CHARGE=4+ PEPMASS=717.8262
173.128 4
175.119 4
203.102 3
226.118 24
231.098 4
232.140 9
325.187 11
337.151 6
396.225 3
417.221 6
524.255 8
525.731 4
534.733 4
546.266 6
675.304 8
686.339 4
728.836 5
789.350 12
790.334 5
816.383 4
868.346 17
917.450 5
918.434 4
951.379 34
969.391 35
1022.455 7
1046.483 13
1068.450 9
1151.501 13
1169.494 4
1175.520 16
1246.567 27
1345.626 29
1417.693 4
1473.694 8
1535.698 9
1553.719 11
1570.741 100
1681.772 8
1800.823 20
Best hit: KGHEEN[Deamidated]GDTVTEPQVAEEKNEEANGR (75%); alternatively something else (25%)
Neutral mass: 2867.276 Da
Assigned peaks:
- y_1, 175.119
- int. TE-28, 203.102
- int. PQ, 226.118
- int. TE, 231.098
- y_2, 232.140
- int. PQV, 325.187
- int. PQVA, 396.225
- y_4, 417.221
- y_14(3+), 524.255
- b_10-18(2+), 525.731
- b_10(2+), 534.733
- y_5, 546.266
- y_6, 675.304
- y_13-17(2+), 728.836
- y_7, 789.350
- b_8, 868.346
- y_8, 917.450
- b_9-18, 951.379
- b_9, 969.391
- y_9, 1046.483
- b_10, 1068.450
- b_11-18, 1151.501
- b_11, 1169.494
- y_10, 1175.520
- y_11, 1246.567
- y_12, 1345.626
- y_13, 1473.694
- y_14-17, 1553.719
- y_14, 1570.741
- y_15-18, 1681.772
- y_16, 1800.823

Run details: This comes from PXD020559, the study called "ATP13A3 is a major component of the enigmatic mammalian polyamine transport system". The origin of the sample is Cricetulus griseus. The study asks why mutant Chinese hamster ovary cells (CHO-MG) take up less polyamine and resist the polyamine synthesis inhibitor MGBG. Label-free membrane proteomics compared four biological replicates each of wild-type CHO and CHO-MG cells, alongside genome sequencing and knockdown or complementation of ATP13A3. Conditions of this sample: strain: CHO cells; material: cells; extract: membrane fraction. The sample was digested using trypsin. Instrument used: Q Exactive HF. Fragment peaks have been charge-reduced to 1+ wherever their charge could be determined.